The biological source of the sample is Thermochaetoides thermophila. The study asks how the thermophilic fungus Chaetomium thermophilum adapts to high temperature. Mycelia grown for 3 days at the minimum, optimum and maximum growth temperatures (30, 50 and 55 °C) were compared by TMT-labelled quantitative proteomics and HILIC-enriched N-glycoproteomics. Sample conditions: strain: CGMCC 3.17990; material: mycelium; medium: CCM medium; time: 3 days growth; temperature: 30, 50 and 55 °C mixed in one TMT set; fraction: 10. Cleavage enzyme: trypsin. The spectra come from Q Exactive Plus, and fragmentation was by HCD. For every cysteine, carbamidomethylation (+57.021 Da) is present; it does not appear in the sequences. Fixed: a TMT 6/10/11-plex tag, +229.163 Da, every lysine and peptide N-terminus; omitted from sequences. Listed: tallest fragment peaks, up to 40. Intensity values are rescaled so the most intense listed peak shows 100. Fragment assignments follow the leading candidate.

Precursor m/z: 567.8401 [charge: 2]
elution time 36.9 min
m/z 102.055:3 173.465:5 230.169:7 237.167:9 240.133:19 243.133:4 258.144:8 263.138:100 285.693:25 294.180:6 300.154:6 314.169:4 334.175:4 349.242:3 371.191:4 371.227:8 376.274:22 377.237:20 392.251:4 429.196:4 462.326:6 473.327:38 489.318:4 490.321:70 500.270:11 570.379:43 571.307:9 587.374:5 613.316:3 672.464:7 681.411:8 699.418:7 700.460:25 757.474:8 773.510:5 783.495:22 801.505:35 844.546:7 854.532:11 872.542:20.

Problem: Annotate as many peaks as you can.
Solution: [(263.14, "y2"), (334.18, "y3"), (377.24, "b1"), (490.32, "b2"), (587.37, "b3"), (700.46, "b4"), (801.51, "b5"), (872.54, "b6"), (783.50, "b5-H2O"), (854.53, "b6-H2O"), (349.24, "a1"), (462.33, "a2"), (672.46, "a4"), (773.51, "a5"), (844.55, "a6"), (230.17, "whole tag")]

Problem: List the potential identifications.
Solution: FLPITAPF (prob. 99%)